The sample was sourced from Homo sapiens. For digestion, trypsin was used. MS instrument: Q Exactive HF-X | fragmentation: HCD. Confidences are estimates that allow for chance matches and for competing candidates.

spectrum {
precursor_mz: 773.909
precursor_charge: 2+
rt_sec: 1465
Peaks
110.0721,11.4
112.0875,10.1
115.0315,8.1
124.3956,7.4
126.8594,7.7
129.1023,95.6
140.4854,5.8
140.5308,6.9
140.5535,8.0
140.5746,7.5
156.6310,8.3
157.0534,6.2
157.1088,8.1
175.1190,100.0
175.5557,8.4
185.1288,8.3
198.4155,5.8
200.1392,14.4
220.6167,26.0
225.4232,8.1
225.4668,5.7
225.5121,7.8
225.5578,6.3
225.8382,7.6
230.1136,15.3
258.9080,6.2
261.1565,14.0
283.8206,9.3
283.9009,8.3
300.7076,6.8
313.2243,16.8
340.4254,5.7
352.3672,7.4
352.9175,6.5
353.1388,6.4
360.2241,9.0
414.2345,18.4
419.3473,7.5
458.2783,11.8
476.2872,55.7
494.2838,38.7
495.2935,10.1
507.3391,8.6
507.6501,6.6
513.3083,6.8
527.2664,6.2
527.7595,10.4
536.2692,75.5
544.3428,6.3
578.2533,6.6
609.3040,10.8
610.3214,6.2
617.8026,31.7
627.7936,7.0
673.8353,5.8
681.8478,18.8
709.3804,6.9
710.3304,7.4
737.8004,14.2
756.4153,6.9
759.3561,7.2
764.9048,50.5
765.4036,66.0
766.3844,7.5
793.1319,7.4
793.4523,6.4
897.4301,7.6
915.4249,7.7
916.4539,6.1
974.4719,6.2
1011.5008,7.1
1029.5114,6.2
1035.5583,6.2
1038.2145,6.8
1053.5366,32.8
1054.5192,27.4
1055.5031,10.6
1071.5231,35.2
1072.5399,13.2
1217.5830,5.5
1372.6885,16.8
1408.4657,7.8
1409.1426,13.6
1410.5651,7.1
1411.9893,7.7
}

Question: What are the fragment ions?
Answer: 175.1190 y(1), 494.2838 y(3), 609.3040 y(4), 974.4719 y(7), 1071.5231 y(8), 536.2692 y(8)(2+), 617.8026 y(9)(2+), 681.8478 y(10)(2+), 185.1288 b(2), 313.2243 b(3), 476.2872 b(4), 1053.5366 b(9), 527.2664 b(9)(2+), 1372.6885 b(11), 157.1088 y(1)-H2O, 1054.5192 y(8)-NH3, 527.7595 y(8)-NH3(2+), 1217.5830 y(9)-NH3, 458.2783 b(4)-H2O, 764.9048 precursor-H2O(2+), 765.4036 precursor-NH3(2+), 200.1392 internal AK, 578.2533 internal PHVED, 110.0721 immonium H, 112.0875 immonium R-NH3

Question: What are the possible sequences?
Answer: IAKYPHVEDYRR, confident

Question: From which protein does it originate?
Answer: Proteasome activator complex subunit 3 (PSME3, P61289), residues 193 to 204.

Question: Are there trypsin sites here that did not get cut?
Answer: Missed cleavages: 2; C-terminal to K3 and R11.

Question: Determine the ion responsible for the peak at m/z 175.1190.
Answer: Ion y(1) is the peak at m/z 175.1190: the last residue (R), charge 1+.

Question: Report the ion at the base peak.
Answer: The peak at m/z 175.1190 is assigned to y(1), which represents the last residue (R), charge 1+.